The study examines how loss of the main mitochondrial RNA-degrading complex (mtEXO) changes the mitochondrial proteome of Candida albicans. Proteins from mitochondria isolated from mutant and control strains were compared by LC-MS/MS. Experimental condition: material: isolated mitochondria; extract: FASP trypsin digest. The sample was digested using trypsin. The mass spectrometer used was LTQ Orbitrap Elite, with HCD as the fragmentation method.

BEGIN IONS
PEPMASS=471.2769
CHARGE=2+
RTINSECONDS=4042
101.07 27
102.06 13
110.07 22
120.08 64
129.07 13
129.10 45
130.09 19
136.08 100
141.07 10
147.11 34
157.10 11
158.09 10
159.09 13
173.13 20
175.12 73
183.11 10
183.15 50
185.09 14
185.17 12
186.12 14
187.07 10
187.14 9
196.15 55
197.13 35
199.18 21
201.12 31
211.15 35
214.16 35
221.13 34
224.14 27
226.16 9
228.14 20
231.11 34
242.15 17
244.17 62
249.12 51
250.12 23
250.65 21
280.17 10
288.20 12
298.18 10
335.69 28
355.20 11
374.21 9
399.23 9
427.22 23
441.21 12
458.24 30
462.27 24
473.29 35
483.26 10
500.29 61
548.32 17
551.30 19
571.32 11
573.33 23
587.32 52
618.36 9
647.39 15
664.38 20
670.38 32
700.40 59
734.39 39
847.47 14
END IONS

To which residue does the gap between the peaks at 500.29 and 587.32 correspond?
Spacing 87.03 -> serine (S), residue mass 87.03.

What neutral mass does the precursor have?
940.539 Da, calculated as (m/z − 1.00728) × 2.

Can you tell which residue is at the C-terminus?
Arginine, R.

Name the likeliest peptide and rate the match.
#1 QLLSPLDR [99%]

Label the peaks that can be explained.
[(175.12, "y1"), (500.29, "y4"), (700.40, "y6"), (587.32, "y5"), (214.16, "a2"), (101.07, "a1"), (224.14, "b2-H2O"), (462.27, "prec-H2O 2+"), (250.65, "y4 2+"), (242.15, "b2"), (298.18, "LSP internal"), (158.09, "y1-NH3"), (280.17, "LSP-H2O internal"), (483.26, "y4-NH3")]

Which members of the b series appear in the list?
b2.

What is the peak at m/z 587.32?
The m/z 587.32 peak is y5, meaning the last 5 residues (SPLDR), charge 1+.

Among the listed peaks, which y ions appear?
y1, y4, y5 and y6.